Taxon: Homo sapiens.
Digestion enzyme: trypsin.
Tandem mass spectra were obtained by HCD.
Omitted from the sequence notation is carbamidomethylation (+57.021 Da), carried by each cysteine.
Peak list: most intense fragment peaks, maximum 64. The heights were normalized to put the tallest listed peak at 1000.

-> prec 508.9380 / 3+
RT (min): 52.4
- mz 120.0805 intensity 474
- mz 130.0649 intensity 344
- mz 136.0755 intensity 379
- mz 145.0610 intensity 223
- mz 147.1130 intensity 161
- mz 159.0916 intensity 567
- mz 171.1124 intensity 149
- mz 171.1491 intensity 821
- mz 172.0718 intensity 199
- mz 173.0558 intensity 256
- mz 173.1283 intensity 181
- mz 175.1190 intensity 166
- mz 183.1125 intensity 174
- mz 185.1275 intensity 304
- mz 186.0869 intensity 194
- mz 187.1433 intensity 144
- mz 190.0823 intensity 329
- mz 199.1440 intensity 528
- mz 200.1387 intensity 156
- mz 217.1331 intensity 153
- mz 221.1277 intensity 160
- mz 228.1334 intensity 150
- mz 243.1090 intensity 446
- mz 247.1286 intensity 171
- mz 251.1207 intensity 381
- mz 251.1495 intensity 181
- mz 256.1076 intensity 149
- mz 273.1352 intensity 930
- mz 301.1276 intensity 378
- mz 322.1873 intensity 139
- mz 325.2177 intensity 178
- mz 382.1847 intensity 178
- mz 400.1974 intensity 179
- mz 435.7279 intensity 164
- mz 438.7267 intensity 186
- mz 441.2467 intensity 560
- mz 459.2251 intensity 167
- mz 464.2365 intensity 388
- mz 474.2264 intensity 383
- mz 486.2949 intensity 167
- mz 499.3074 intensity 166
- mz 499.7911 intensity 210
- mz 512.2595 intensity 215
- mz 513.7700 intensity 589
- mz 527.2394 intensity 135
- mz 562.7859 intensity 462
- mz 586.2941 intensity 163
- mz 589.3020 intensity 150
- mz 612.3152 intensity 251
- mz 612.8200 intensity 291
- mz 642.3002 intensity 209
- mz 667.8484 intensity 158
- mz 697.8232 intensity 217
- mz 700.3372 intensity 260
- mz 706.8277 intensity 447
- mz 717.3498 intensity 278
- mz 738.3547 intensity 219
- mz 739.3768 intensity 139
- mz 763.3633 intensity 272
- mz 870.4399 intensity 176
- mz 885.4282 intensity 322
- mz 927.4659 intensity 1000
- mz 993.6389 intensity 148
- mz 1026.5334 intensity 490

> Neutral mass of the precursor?
From (m/z − 1.00728) × 3 we get 1523.792 Da.

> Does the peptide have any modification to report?
Reportable modification: yes; a heavy SILAC label on R13.

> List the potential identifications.
NWVVVGGLNTHYR[+10.0083] (prob. 99%)

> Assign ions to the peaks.
y8 (927.4659), a2 (273.1352), y9++ (513.7700), imm(W) (159.0916), y9 (1026.5334), y8++ (464.2365), imm(Y) (136.0755), b2 (301.1276), y1 (185.1275), y5 (700.3372), b3 (400.1974), b3-H2O (382.1847), y7 (870.4399), y7++ (435.7279), y4 (586.2941), internal-GGL (228.1334), b11++ (589.3020)